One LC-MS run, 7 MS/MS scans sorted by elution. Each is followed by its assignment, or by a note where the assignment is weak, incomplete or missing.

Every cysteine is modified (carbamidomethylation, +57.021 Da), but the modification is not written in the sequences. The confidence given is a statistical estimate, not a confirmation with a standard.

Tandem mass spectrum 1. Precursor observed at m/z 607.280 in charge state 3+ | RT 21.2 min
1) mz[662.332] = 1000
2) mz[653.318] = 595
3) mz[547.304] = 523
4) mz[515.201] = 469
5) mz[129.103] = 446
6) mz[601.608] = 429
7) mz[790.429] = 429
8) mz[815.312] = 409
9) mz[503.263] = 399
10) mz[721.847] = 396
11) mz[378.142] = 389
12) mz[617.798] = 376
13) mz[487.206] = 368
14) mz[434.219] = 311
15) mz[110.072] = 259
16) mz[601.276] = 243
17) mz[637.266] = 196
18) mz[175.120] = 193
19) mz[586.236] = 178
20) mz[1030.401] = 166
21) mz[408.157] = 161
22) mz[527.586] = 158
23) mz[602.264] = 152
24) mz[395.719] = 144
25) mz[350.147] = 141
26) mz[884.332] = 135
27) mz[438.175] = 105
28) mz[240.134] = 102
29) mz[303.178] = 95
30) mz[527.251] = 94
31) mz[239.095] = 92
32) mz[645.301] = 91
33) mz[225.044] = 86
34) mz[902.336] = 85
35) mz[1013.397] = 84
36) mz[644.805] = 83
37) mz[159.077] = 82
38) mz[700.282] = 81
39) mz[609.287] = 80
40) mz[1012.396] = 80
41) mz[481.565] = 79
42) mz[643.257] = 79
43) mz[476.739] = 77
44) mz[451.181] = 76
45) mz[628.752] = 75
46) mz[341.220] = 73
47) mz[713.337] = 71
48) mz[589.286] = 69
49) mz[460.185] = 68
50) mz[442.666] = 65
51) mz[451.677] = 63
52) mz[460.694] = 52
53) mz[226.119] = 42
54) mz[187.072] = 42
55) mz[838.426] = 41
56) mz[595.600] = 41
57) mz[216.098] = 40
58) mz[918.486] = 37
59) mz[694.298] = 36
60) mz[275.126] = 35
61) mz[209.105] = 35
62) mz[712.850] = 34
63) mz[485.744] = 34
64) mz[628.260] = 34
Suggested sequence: [Gln->pyro-Glu]-QEHHAGGDSQKDIMQR
Assignment confidence: very high, 99%
Explained peaks: H immonium = 110.07, y(1) = 175.12, internal HA = 209.11, internal SQ = 216.10, internal HH = 275.13, y(2) = 303.18, a(3) = 350.15, b(3) = 378.14, y(6)^2 = 395.72, b(8)^2 = 408.16, y(3) = 434.22, b(9)-H2O^2 = 442.67, b(9)^2 = 451.68, y(13)^3 = 481.57, a(4) = 487.21, y(8)^2 = 503.26, b(4) = 515.20, y(14)^3 = 527.25, y(14)^3 M+1 = 527.59, y(4) = 547.30, b(5) = 586.24, y(10)^2 = 589.29, prec-H2O^3 = 601.28, prec-NH3^3 = 601.61, y(11)-NH3^2 = 609.29, y(11)^2 = 617.80, b(12)-H2O^2 = 628.26, b(12)-NH3^2 = 628.75, b(12)^2 = 637.27, b(6) = 643.26, y(12)-NH3^2 = 644.81, y(5)-NH3 = 645.30, y(12)^2 = 653.32, y(5) = 662.33, b(7) = 700.28, y(13)-NH3^2 = 713.34, y(13)^2 = 721.85, y(6) = 790.43, b(8) = 815.31, b(9)-H2O = 884.33, b(9) = 902.34, y(7) = 918.49, b(10)-H2O = 1012.40, b(10)-H2O M+1 = 1013.40, b(10) = 1030.40

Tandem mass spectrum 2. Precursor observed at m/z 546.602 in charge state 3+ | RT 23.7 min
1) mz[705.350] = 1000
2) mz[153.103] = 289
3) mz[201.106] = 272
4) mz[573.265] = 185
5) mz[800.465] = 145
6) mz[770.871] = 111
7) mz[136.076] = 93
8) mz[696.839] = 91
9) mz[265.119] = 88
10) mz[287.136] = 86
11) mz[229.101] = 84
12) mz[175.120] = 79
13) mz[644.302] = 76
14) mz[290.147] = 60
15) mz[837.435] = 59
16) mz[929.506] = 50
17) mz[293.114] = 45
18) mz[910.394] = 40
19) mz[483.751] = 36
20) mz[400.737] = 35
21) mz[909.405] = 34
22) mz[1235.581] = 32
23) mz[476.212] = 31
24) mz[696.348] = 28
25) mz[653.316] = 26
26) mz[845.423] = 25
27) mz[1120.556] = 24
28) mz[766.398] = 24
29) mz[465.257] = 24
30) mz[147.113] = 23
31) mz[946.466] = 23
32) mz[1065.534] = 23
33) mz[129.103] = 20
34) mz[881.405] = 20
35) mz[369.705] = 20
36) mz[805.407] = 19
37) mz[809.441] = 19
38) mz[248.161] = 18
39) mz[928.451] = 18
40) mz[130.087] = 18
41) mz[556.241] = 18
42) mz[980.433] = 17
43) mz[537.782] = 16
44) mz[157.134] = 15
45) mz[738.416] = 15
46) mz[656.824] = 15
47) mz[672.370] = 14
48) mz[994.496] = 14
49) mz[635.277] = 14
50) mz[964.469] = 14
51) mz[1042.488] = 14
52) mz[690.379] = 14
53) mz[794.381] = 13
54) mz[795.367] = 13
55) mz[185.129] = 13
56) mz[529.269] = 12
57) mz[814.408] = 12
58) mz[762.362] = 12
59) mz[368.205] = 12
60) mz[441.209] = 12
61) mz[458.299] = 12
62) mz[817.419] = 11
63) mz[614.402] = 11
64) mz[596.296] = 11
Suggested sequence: PMPNRGGNGLAPGEDR
Assignment confidence: very high, 99%
Explained peaks: internal LA-CO = 157.13, y(1) = 175.12, internal LA = 185.13, a(2) = 201.11, b(2) = 229.10, y(5)^2 = 287.14, y(2) = 290.15, internal PNR = 368.21, b(9)^2 = 441.21, y(4) = 476.21, y(5)-NH3 = 556.24, y(5) = 573.27, b(5) = 596.30, y(6) = 644.30, b(6) = 653.32, y(13)^2 = 656.82, y(14)-H2O^2 = 696.35, y(14)-NH3^2 = 696.84, y(14)^2 = 705.35, y(15)-NH3^2 = 762.36, y(15)^2 = 770.87, y(8) = 814.41, b(9) = 881.41, y(9) = 928.45, b(10) = 994.50, y(11) = 1042.49, b(11) = 1065.53

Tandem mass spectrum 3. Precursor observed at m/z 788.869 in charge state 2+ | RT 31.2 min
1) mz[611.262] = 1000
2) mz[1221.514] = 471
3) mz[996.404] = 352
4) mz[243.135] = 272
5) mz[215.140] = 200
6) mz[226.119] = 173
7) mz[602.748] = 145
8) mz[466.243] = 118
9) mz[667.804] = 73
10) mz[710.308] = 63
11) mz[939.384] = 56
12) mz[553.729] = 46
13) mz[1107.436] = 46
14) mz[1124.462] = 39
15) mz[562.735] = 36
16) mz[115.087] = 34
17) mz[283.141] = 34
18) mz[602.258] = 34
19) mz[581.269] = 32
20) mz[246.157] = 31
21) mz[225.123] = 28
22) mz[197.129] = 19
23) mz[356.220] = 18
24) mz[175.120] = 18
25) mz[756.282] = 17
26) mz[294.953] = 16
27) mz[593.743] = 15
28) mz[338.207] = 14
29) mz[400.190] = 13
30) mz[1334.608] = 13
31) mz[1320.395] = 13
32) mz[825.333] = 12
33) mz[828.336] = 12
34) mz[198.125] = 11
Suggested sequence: EIIPQGGGDEDGYAR
Assignment confidence: very high, 99%
Explained peaks: y(1) = 175.12, internal PQ-CO = 198.13, a(2) = 215.14, b(2)-H2O = 225.12, internal PQ = 226.12, b(2) = 243.14, y(2) = 246.16, internal PQG = 283.14, b(3)-H2O = 338.21, b(3) = 356.22, y(4) = 466.24, y(11)-H2O^2 = 553.73, y(11)^2 = 562.74, y(5) = 581.27, y(12)-H2O^2 = 602.26, y(12)-NH3^2 = 602.75, y(12)^2 = 611.26, y(13)^2 = 667.80, y(6) = 710.31, y(7) = 825.33, y(9) = 939.38, y(10) = 996.40, y(11)-NH3 = 1107.44, y(11) = 1124.46, y(12) = 1221.51, y(13) = 1334.61

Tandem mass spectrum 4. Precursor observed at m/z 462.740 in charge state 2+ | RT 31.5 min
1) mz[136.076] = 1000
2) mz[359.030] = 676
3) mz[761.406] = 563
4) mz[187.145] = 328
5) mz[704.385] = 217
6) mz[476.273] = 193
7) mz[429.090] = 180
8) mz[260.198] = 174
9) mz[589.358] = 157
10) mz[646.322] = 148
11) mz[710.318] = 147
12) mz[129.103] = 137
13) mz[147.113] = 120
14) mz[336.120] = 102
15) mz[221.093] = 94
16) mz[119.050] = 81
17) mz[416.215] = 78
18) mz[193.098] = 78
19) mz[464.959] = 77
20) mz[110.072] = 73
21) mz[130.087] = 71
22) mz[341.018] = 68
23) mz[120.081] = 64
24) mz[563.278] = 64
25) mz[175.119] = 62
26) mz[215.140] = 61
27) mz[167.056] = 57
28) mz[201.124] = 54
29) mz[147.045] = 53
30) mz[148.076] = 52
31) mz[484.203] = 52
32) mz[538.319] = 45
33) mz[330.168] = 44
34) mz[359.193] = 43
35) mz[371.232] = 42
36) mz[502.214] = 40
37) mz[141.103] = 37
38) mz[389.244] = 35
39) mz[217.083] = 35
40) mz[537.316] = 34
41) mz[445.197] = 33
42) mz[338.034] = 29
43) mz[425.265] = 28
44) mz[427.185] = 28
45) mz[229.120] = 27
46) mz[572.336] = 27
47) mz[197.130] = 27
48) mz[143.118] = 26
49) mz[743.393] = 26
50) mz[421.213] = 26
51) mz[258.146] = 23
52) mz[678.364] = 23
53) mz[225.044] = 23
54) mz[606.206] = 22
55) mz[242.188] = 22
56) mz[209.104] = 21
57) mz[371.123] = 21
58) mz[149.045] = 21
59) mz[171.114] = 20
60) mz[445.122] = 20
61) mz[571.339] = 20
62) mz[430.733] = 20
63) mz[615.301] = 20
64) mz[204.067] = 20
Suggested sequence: YGDISELK
Assignment confidence: very high, 99%
Explained peaks: y(1)-H2O = 129.10, y(1)-NH3 = 130.09, Y immonium = 136.08, y(1) = 147.11, a(2) = 193.10, internal IS = 201.12, internal SE = 217.08, b(2) = 221.09, internal DI = 229.12, y(2)-H2O = 242.19, y(2) = 260.20, internal ISE = 330.17, b(3) = 336.12, y(3)-H2O = 371.23, y(3) = 389.24, internal DISE = 445.20, y(4) = 476.27, y(5)-NH3 = 572.34, y(5) = 589.36, y(6) = 704.39, y(7)-H2O = 743.39, y(7) = 761.41

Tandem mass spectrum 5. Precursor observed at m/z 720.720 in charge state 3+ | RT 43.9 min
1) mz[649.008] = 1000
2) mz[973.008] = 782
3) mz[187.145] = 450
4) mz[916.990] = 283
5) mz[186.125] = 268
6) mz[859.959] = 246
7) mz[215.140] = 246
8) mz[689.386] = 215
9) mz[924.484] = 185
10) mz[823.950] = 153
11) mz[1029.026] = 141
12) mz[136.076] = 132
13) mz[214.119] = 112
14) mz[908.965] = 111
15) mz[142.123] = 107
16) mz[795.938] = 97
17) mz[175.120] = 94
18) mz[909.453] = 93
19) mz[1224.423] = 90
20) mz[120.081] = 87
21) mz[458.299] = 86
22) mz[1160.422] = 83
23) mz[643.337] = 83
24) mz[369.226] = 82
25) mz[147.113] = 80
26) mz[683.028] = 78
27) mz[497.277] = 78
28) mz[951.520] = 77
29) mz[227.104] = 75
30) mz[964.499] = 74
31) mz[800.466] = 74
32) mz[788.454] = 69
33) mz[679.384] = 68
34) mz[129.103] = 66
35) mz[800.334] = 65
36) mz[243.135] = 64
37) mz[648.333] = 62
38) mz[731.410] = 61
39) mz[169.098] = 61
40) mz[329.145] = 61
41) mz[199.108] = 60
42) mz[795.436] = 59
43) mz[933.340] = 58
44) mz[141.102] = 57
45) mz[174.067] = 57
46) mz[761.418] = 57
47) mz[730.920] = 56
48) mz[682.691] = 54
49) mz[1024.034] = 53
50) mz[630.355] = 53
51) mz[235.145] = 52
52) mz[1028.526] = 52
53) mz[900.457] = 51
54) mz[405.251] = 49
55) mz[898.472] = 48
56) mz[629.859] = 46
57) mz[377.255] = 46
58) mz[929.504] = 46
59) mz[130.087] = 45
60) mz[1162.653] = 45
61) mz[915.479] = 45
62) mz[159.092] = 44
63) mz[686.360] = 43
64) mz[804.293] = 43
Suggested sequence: QSLIEELSACRGKETPTLK
Assignment confidence: low, 60%
Explained peaks: y(1)-H2O = 129.10, y(1)-NH3 = 130.09, y(1) = 147.11, y(4) = 458.30, b(7)-H2O = 795.44, b(8) = 900.46, y(17)-NH3^2 = 964.50, y(17)^2 = 973.01

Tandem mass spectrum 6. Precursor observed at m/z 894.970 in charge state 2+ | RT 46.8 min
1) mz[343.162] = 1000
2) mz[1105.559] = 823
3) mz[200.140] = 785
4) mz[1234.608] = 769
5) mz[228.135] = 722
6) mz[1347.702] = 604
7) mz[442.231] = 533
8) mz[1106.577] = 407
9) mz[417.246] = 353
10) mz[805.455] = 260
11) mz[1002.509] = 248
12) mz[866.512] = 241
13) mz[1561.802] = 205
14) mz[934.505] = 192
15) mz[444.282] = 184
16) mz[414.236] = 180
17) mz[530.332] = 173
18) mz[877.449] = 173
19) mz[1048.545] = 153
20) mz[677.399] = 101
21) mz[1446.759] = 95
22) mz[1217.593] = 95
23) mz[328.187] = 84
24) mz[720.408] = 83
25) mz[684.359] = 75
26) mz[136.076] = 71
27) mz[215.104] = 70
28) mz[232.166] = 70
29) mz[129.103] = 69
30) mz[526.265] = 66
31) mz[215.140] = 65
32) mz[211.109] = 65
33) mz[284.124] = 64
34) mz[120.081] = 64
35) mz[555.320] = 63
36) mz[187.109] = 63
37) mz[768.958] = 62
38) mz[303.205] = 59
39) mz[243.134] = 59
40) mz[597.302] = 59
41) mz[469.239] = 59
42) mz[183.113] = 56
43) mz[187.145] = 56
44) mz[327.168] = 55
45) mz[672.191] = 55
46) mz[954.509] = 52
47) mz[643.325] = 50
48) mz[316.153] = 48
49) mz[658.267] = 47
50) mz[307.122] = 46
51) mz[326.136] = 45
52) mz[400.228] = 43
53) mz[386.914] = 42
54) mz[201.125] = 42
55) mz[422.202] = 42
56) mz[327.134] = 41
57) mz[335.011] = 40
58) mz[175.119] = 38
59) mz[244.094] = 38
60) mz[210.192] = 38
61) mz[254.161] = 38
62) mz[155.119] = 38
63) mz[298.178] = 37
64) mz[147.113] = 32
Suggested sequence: ARDVLEDIPYSALNGR
Assignment confidence: high, 90%
Explained peaks: Y immonium = 136.08, y(1) = 175.12, internal DVL = 328.19, b(5) = 555.32, b(6) = 684.36, y(8) = 877.45, y(10) = 1105.56, y(11)-NH3 = 1217.59, y(11) = 1234.61, y(12) = 1347.70, y(13) = 1446.76, y(14) = 1561.80

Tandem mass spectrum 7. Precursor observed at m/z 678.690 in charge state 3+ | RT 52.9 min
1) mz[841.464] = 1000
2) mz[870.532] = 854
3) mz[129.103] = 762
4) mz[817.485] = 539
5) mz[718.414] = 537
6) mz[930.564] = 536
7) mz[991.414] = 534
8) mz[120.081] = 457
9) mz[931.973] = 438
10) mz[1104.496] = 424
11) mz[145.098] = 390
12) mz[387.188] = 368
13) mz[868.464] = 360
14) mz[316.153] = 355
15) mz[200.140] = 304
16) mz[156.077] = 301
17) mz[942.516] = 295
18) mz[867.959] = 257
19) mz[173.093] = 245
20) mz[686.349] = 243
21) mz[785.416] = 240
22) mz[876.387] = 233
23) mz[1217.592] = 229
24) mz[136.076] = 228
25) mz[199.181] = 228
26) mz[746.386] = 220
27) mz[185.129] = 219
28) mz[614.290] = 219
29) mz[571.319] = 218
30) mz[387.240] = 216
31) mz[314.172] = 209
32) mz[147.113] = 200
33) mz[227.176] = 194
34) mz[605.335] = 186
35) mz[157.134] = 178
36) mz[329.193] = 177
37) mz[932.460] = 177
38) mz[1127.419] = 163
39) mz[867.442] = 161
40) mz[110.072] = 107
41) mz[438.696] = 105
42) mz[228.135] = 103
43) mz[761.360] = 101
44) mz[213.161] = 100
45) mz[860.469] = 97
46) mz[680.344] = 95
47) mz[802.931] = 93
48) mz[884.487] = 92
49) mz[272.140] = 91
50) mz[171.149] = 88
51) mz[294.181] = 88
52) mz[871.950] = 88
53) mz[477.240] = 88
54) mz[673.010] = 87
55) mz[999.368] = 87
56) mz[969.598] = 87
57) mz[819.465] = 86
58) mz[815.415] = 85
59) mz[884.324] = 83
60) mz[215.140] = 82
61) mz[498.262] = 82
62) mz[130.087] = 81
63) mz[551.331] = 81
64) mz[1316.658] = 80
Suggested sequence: KYLAEIVLIDDFSNKEH
Assignment confidence: very high, 99%
Explained peaks: H immonium = 110.07, F immonium = 120.08, Y immonium = 136.08, y(1) = 156.08, internal LAE = 314.17, b(3)-H2O = 387.24, y(7)^2 = 438.70, b(5) = 605.34, y(5) = 614.29, prec-NH3^3 = 673.01, b(6) = 718.41, y(6) = 761.36, y(14)^2 = 815.42, b(7) = 817.49, y(15)^2 = 871.95, y(7) = 876.39, b(8) = 930.56, y(8) = 991.41, y(9) = 1104.50, y(10) = 1217.59, y(11) = 1316.66

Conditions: Taxon: Homo sapiens. Precursors were fragmented using HCD.